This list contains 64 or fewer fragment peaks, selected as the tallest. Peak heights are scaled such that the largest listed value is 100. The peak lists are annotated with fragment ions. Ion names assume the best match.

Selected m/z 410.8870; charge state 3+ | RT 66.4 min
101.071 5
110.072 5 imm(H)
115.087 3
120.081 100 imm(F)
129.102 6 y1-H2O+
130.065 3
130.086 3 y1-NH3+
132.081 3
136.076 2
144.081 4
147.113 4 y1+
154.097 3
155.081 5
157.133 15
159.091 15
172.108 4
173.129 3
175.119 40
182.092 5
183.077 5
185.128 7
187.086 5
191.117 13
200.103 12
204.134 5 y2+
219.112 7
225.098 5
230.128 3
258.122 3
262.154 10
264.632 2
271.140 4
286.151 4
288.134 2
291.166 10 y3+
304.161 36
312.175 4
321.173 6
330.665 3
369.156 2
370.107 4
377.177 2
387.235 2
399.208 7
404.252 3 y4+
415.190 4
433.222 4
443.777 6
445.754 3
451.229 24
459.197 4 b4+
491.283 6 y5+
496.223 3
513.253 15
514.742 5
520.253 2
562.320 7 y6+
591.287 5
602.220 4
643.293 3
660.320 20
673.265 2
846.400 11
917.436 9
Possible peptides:
1. FSHSPLASLSGK (99%)
PTMs: none; Elemental formula: C55H87N15O17; Precursor mass error: -1.0 ppm; Backbone bonds with an ion: 7 of 11; Residues whose order the peaks leave open: F1-S4, P5-L6
Probable second peptide in the scan: LAQAWFNSHR, charge 3, m/z 410.54; its peaks: 175.119 -> y1+, 185.128 -> b2+, 399.208 -> y3+, 513.253 -> y4+, 660.320 -> y5+, 846.400 -> y6+, 917.436 -> y7+

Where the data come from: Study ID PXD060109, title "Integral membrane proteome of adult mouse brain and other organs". Organism of origin: Mus musculus. Experimental condition: genotype: wild type; material: forebrain; extract: integral membrane fraction (carbonate-extracted); time: adult. Digestion enzyme: trypsin.